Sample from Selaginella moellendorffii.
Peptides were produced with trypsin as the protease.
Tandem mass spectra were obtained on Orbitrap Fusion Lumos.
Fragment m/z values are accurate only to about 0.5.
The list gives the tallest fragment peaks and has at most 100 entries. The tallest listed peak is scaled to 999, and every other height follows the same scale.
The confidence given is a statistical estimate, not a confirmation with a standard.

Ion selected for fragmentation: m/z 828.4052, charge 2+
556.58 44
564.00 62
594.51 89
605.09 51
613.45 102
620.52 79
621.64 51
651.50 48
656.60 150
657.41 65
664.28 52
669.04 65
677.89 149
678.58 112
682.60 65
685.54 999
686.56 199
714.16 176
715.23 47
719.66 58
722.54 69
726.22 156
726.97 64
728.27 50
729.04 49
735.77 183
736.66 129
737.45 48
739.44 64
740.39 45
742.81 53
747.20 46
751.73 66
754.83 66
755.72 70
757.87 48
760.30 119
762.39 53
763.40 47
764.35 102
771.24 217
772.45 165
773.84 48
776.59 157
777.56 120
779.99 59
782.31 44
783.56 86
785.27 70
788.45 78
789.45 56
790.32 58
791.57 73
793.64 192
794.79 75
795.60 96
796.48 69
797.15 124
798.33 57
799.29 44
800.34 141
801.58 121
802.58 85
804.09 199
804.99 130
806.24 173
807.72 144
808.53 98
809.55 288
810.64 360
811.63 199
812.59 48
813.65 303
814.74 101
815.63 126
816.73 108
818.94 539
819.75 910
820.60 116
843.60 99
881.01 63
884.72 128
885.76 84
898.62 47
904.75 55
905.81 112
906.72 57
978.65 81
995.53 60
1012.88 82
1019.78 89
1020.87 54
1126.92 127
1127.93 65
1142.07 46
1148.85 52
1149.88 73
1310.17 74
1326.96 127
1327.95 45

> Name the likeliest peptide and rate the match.
DADEVNQAKPGENLR, 99%

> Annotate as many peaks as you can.
613.45 = y11++, 685.54 = y6, 686.56 = y6 isotope, 735.77 = y13++, 771.24 = y14++, 795.60 = y7-H2O, 813.65 = y7, 814.74 = y7 isotope, 819.75 = parent-H2O++, 843.60 = b8, 884.72 = y8, 885.76 = y8 isotope

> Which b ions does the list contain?
b8.

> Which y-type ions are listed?
y6, y7, y8, y11, y13 and y14.